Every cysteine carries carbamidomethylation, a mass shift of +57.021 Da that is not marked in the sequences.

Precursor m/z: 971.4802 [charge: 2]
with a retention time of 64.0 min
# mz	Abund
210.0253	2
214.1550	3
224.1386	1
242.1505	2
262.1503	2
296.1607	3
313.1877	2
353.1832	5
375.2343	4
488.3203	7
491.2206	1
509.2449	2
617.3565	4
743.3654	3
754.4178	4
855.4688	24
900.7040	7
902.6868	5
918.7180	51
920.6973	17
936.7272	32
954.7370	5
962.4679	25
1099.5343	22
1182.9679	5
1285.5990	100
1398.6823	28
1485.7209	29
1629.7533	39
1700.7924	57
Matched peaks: y2 at 262.1503, y3 at 375.2343, y4 at 488.3203, y5 at 617.3565, y6 at 754.4178, y7 at 855.4688, y9 at 1099.5343, y11 at 1285.5990, y12 at 1398.6823, y13 at 1485.7209, y13^2 at 743.3654, y15 at 1629.7533, y16 at 1700.7924, b2 at 242.1505, b3 at 313.1877, b2-18 at 224.1386, b3-17 at 296.1607, b4-17 at 353.1832, a2 at 214.1550, precursor-18^2 at 962.4679
Sequence: QLAGSSLGEEDTHEIISR
Probability: 99%
Runners-up: none close
Mods: none
Mass error: +1.0 ppm
Matched intensity: 74%
Protein: EF-hand domain-containing protein (CHLRE_15g641250v5, A8JHJ4)
Species: Chlamydomonas reinhardtii
Stretches of unproven order: Q1-L2, G4-S5, G8-E9, E10-D11, S17-R18

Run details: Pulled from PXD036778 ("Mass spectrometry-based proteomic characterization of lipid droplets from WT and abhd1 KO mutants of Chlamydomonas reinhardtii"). The sample material stems from Chlamydomonas reinhardtii. Recorded for this sample: material: isolated lipid droplets; treatment: nitrogen starvation; genotype: abhd1-1 knockout. Cleavage enzyme: trypsin. The measurements were made on Q Exactive HF.